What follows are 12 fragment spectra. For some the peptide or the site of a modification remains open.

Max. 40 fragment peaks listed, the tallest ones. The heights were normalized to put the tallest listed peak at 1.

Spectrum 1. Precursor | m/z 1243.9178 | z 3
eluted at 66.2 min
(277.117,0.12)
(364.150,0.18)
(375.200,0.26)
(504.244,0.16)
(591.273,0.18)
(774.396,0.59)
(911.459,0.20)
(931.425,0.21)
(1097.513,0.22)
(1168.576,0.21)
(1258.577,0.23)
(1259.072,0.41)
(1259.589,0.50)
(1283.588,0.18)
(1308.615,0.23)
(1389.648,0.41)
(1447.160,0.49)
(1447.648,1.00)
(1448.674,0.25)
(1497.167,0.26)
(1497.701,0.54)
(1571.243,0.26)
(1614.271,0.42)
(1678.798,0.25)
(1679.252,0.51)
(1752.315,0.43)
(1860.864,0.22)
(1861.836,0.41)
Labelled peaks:
364.150,internal FES
375.200,b3
504.244,b4
591.273,b5
774.396,y7
911.459,y8
1097.513,y10
1168.576,y11
1258.577,y23++
1259.072,y23++ isotope
1283.588,y12
1389.648,y25++
1447.160,y26++
1860.864,y17
Matches:
  NIFESFVDYVAVEQLDGDNKYDAGEHGLQEAEK [0.90]

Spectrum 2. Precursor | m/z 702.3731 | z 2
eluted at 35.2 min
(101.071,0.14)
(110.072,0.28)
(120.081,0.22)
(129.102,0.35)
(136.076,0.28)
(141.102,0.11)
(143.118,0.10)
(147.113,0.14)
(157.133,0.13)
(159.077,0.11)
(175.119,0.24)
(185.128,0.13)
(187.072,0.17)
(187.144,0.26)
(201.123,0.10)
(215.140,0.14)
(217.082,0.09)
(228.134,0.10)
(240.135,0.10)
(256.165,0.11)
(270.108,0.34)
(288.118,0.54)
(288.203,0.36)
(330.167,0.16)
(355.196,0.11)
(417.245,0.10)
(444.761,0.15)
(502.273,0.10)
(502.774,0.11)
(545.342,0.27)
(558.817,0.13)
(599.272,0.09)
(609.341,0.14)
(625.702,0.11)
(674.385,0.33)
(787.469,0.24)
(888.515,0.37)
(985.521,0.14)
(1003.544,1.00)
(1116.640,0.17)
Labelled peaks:
159.077,a2
175.119,y1
187.072,b2
187.144,internal TI-CO
215.140,internal TI
217.082,internal DT
270.108,b3-H2O
288.118,b3
288.203,y2
330.167,internal DTI
417.245,y3
444.761,y7++
502.273,y8++
502.774,y8++ isotope
545.342,y4
558.817,y9++
599.272,b6-H2O
609.341,y10++
674.385,y5
787.469,y6
888.515,y7
985.521,y8-H2O
1003.544,y8
1116.640,y9
Matches:
  ADTIDTIEKEIR [0.99]

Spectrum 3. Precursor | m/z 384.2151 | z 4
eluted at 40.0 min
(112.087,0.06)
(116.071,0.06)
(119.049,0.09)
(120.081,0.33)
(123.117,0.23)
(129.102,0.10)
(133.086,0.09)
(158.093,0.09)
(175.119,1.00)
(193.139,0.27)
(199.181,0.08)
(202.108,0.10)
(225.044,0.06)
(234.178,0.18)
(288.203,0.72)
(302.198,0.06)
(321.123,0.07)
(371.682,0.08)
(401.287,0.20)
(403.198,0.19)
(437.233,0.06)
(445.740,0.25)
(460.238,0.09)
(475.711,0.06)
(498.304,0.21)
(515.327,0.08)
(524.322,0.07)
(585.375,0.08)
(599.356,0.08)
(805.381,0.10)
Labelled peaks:
112.087,immonium R-NH3
120.081,immonium F
158.093,y1-NH3
175.119,y1
288.203,y2
401.287,y3
403.198,b6++
498.304,y4-NH3
515.327,y4
599.356,y5-NH3
805.381,b6
Matches:
  DKRFEELTNLIR [0.90]

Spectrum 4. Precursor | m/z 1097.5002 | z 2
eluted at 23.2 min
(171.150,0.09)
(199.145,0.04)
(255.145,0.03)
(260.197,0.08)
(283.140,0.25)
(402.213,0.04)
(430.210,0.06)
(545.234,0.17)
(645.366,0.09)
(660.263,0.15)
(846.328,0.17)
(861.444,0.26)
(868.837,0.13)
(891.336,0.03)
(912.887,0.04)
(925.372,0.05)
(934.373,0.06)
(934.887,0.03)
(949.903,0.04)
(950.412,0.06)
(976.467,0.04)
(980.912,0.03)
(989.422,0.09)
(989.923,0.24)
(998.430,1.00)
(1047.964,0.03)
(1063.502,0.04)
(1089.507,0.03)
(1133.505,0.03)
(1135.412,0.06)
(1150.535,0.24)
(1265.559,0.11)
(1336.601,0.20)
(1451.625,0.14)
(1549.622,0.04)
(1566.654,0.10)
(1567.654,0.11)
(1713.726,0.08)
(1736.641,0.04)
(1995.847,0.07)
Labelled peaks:
171.150,a2
199.145,b2
260.197,y2
283.140,internal PGQ
430.210,internal PGQF
545.234,internal PGQFD
645.366,y5
660.263,internal PGQFDD
861.444,y7
912.887,y16-NH3++
949.903,y17++
950.412,y17++ isotope
976.467,y8
989.422,y18-H2O++
989.923,y18-NH3++
998.430,y18++
1047.964,y19++
1063.502,y9
1133.505,y10-NH3
1150.535,y10
1265.559,y11
1336.601,y12
1451.625,y13
1549.622,b15
1566.654,y14
1567.654,y14 isotope
1713.726,y15
1995.847,y18
Matches:
  VVPGQFDDADSSDSENRDLK [0.99]

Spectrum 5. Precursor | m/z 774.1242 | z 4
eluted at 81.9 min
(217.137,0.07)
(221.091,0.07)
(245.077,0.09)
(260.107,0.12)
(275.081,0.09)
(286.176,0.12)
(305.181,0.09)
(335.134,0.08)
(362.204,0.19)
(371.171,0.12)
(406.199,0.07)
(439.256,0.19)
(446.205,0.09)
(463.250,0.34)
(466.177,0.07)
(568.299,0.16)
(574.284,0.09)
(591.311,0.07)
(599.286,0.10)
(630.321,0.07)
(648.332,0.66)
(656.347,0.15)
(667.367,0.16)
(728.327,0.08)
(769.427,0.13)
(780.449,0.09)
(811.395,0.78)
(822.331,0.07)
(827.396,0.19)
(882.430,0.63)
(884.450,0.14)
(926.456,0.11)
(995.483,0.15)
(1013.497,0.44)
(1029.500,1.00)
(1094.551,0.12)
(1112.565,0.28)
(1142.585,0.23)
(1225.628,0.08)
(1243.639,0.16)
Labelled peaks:
221.091,internal GY
245.077,internal DE
260.107,internal VC(+57.02)
275.081,internal NC(+57.02)
286.176,b3
305.181,y3
335.134,internal GYN
362.204,y4
406.199,y8++
439.256,internal PILD
446.205,b4
463.250,y5
466.177,internal MGYN
568.299,internal PILDE
574.284,y6-NH3
591.311,y6
630.321,y7-H2O
648.332,y7
656.347,b6
667.367,internal PILDEV
769.427,b7
811.395,y8
882.430,y9
884.450,b8
995.483,b9-H2O
1013.497,b9
1029.500,y10
1094.551,b10-H2O
1112.565,b10
1142.585,y11
1243.639,y12
Matches:
  SVVC(+57.02)PILDEVIMGYNC(+57.02)TIFAYGQTGTGK [0.99]

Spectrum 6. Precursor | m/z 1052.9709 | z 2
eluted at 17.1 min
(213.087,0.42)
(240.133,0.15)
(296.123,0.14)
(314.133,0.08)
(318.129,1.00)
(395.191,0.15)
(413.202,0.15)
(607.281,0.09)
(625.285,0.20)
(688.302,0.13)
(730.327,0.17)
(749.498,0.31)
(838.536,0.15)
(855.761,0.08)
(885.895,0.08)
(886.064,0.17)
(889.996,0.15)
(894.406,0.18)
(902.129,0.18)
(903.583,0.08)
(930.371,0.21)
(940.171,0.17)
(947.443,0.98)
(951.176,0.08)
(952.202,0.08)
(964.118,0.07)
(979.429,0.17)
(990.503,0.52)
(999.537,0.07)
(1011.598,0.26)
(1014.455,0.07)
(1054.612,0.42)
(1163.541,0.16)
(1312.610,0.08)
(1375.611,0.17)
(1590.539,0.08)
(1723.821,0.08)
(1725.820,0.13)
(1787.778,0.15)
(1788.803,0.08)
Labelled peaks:
240.133,b2-H2O
296.123,internal PDT-H2O
314.133,internal PDT
318.129,y3
413.202,internal PDTV
625.285,internal PDPDTV
688.302,b13++
730.327,y7
885.895,b17-NH3++
894.406,b17++
979.429,y19-H2O++
1163.541,b11
1312.610,y13
1375.611,b13
1787.778,b17
Matches:
  EKDSVM(+15.99)SANGKPDPDTVPDS [0.60]

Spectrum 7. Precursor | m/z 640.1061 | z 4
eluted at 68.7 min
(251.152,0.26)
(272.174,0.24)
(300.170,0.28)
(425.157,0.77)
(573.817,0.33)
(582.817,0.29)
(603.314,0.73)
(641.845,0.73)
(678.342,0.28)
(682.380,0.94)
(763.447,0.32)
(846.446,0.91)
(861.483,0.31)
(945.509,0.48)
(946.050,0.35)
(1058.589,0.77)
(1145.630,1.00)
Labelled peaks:
251.152,internal LH
272.174,a2
300.170,b2
603.314,y5
641.845,y11++
682.380,y18+++
846.446,y7
861.483,y15++
945.509,y8
1058.589,y9
1145.630,y10
Matches:
  IWNVHSVLNVLHSLVDKSNINR [0.90]

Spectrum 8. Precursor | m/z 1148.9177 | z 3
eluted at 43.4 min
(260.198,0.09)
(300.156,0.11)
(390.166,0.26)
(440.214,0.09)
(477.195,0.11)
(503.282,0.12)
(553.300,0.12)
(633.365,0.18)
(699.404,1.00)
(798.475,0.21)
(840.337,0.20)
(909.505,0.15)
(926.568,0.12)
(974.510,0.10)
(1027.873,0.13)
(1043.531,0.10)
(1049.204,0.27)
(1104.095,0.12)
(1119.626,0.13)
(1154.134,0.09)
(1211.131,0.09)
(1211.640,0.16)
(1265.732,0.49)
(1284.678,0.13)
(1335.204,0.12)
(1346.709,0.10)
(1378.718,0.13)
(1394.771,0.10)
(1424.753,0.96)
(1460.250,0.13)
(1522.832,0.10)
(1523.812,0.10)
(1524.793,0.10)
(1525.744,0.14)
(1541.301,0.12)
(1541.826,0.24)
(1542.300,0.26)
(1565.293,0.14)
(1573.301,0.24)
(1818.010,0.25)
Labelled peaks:
260.198,y2
300.156,b3
390.166,internal PEY
440.214,internal PVNE
477.195,internal PEYS
503.282,y4
553.300,internal PVVQE
633.365,y11++
699.404,y6
798.475,y7
909.505,y16++
926.568,y8
1049.204,y27+++
1104.095,y19++
1265.732,y11
1284.678,y22++
1335.204,y23++
1378.718,y24++
1394.771,y12
1460.250,y25++
1522.832,y13
1541.301,y27-CH4SO++
1573.301,y27++
1818.010,y16
Matches:
  DALPEYSTFDVNM(+15.99)KPVVQEPNQKVPVNELK [0.99]

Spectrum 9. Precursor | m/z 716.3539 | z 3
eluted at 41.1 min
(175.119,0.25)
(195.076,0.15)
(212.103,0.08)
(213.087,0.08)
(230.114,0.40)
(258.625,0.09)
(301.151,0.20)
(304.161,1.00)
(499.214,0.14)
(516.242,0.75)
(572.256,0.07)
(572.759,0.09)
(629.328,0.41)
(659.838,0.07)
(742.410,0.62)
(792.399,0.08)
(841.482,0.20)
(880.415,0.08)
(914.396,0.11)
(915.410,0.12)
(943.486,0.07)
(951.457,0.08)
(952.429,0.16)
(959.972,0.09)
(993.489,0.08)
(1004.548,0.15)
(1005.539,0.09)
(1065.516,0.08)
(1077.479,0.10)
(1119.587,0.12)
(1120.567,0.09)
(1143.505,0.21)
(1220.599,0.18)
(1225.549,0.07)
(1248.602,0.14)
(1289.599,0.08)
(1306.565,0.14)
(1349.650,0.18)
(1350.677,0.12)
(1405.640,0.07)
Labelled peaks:
175.119,y1
212.103,b2-H2O
213.087,b2-NH3
230.114,b2
258.625,y4++
301.151,b3
304.161,y2
499.214,y4-NH3
516.242,y4
572.256,b10++
572.759,b10++ isotope
629.328,y5
742.410,y6
841.482,y7
1004.548,y8
1143.505,b10
1248.602,y10
1306.565,b11
1349.650,y11
1405.640,b12
Matches:
  TQAVFNHTEDYVLLPDER [0.99]

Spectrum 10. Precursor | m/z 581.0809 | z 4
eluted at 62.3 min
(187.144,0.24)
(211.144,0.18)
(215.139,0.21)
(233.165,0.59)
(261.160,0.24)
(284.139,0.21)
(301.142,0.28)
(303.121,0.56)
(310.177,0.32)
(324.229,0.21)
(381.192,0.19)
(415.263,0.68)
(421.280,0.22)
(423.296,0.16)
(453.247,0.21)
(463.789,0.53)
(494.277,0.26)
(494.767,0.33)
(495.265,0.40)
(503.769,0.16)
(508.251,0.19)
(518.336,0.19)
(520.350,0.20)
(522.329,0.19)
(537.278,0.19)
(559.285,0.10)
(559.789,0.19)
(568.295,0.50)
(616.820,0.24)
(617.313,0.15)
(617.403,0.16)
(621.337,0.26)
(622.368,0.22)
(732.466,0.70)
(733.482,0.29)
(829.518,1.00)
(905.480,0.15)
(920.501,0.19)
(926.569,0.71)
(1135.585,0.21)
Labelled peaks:
211.144,internal PL
233.165,a2
261.160,b2
284.139,internal PW
310.177,y2
324.229,internal PLL
381.192,internal PPW
415.263,y7++
421.280,internal PPLL
423.296,internal PLLV
463.789,y8++
494.277,internal PPWI
518.336,internal PPPLL
520.350,internal PPLLV
522.329,y4
617.403,internal PPPLLV
622.368,internal PPWIK
732.466,y6
829.518,y7
926.569,y8
Matches:
  LFPPWIKPADTEPPPLLVYK [0.90]

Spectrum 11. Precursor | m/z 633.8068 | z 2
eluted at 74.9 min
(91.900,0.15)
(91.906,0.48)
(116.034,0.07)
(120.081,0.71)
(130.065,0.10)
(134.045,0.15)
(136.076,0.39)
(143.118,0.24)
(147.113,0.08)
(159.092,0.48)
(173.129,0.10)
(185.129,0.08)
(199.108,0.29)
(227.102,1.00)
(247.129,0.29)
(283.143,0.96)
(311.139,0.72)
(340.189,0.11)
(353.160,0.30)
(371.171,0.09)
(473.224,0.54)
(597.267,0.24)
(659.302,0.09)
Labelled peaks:
116.034,y1-H2O
120.081,immonium F
134.045,y1
136.076,immonium Y
159.092,immonium W
199.108,internal PE-CO
227.102,internal PE
247.129,y2
283.143,a2
311.139,b2
340.189,internal PEL
353.160,internal PSW-H2O
371.171,internal PSW
473.224,y4
597.267,internal PSWPE
659.302,y5
Matches:
  FYIPSWPELD [0.99]

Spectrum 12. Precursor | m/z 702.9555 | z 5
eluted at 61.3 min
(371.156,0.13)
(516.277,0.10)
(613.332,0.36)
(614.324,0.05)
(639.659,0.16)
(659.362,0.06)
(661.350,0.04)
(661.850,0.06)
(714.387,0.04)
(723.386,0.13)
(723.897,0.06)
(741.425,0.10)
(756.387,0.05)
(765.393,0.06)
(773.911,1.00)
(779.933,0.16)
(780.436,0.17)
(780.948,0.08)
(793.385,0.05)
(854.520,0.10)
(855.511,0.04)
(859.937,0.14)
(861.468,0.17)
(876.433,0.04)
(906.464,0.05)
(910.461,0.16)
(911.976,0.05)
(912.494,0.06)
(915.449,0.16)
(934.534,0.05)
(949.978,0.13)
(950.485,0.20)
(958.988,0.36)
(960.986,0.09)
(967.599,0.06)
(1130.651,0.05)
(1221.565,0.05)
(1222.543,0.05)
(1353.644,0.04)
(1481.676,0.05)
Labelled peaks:
371.156,internal PTGD
516.277,y12+++
613.332,y4-H2O
614.324,y4-NH3
639.659,y16+++
661.350,y10++
661.850,y10++ isotope
765.393,y12-NH3++
773.911,y12++
793.385,b7
859.937,y14++
906.464,b8
910.461,y15++
949.978,y16-H2O++
950.485,y16-NH3++
958.988,y16++
1221.565,b11-H2O
1222.543,b11-NH3
1481.676,b13
Matches:
  LAQDDLHIMDSLELPTGDPQYLTELAHYRR [0.90]

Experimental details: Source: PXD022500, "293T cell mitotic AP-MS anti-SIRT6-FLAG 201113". The biological material was derived from Homo sapiens. Recorded for this sample: strain: HEK293T; material: cells; treatment: paclitaxel (mitotic arrest); time: mitosis; medium: DMEM with 10% fetal bovine serum; extract: anti-FLAG immunoprecipitation, in-gel digest. Proteins were cut into peptides with trypsin. Instrument = Q Exactive HF; fragmentation = HCD.